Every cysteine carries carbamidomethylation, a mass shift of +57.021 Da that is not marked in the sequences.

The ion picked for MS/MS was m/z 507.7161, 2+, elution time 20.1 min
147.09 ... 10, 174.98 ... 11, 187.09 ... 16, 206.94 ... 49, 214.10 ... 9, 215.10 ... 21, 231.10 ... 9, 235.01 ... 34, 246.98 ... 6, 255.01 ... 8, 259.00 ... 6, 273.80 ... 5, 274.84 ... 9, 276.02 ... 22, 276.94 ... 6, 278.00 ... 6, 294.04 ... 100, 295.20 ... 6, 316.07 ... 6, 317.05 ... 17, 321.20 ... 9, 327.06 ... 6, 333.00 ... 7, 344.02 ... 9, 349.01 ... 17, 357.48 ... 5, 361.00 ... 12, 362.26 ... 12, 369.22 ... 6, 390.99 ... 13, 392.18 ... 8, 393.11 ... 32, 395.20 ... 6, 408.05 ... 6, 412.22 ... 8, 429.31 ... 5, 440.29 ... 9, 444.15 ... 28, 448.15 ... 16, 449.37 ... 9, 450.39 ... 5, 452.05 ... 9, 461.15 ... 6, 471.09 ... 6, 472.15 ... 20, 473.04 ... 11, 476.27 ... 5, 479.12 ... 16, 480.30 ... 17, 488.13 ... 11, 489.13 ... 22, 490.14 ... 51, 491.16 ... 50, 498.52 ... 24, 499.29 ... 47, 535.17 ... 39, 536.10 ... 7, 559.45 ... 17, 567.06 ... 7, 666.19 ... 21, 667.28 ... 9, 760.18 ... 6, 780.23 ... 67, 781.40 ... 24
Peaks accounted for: y1 (147.09) | y2 (276.02) | y3 (333.00) | y4 (448.15) | y5 (535.17) | y6 (666.19) | y7 (780.23) | y8++ (472.15) | b2 (235.01) | b3 (349.01) | b5 (567.06) | y3-NH3 (316.07) | a2 (206.94) | precursor-H2O++ (498.52) | y5 13C (536.10) | y6 13C (667.28) | y7 13C (781.40)
Proposed sequence: AYNMSN[Deamidated]GEK
Reliability: 0.95
PTMs: deamidation on N6 | Chemical formula: C41H63N11O17S | Theoretical neutral mass: 1013.4124 Da | Precursor mass error: +5.2 ppm | Bonds covered: 8 of 8 | Source protein: Quinoprotein glucose dehydrogenase (gcd, P15877) | Position in protein: 735-743

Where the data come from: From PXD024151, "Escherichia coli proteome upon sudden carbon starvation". Derived from Escherichia coli. Sample conditions: material: cells. Protease used: trypsin. Instrument and fragmentation method: LTQ Orbitrap Elite, CID. The fragment scans are low resolution (about ±0.5 m/z).